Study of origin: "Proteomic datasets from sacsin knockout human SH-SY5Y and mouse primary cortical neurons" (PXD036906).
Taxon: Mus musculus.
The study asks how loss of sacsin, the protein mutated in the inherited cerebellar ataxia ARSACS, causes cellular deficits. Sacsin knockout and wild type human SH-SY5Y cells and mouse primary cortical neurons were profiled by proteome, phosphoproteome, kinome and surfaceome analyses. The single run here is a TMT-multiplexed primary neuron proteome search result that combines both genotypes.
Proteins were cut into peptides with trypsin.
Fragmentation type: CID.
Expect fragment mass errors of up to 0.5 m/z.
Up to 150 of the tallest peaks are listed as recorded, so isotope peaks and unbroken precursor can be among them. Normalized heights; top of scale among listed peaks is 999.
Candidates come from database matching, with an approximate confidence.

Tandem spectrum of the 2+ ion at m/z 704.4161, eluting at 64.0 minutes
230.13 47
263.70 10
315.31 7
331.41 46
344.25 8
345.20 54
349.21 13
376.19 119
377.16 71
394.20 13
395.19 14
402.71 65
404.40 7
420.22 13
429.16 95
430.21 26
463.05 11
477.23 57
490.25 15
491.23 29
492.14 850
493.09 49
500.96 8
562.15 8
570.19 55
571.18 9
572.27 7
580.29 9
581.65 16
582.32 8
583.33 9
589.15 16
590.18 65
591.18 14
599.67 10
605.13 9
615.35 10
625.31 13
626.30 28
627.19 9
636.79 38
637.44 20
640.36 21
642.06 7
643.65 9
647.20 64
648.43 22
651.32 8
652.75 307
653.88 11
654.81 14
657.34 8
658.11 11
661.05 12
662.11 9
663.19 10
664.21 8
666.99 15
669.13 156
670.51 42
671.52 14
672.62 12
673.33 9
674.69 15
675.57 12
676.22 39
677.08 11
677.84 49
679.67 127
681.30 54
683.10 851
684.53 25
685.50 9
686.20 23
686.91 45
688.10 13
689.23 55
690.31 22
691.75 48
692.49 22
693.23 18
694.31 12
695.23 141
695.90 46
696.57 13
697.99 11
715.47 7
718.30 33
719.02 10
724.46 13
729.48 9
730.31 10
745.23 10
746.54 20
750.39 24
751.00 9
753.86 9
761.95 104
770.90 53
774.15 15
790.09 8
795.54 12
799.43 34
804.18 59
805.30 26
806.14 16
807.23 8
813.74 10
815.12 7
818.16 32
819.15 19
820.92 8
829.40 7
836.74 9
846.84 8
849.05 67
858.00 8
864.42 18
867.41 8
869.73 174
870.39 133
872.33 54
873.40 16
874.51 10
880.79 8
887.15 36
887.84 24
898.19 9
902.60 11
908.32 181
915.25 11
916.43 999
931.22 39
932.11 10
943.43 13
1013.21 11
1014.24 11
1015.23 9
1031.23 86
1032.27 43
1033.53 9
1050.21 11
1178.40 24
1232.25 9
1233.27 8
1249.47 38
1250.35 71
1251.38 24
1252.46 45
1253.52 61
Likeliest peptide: [+229.1629]-FDPTQLTK[+229.1629] (near certain, 99%)
PTMs: a TMT 6/10/11-plex tag on the N-terminus and a TMT 6/10/11-plex tag on K8
Precursor error: +0.1 ppm
Matched intensity: 33%
Cleavages seen: 6 of 7
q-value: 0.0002
Protein match: SANT and BTB domain regulator of class switch recombination (Sanbr, Q68FF0)
Residues: 448-455
Protein's organism: Mus musculus
Residues the ladder does not order: P3-T4
Fragment matches: 376.19 (y1), 377.16 (b1), 477.23 (y2), 492.14 (b2), 493.09 (b2 M+1), 590.18 (y3), 591.18 (y3 M+1), 695.23 (precursor-H2O(2+)), 718.30 (y4), 916.43 (y6)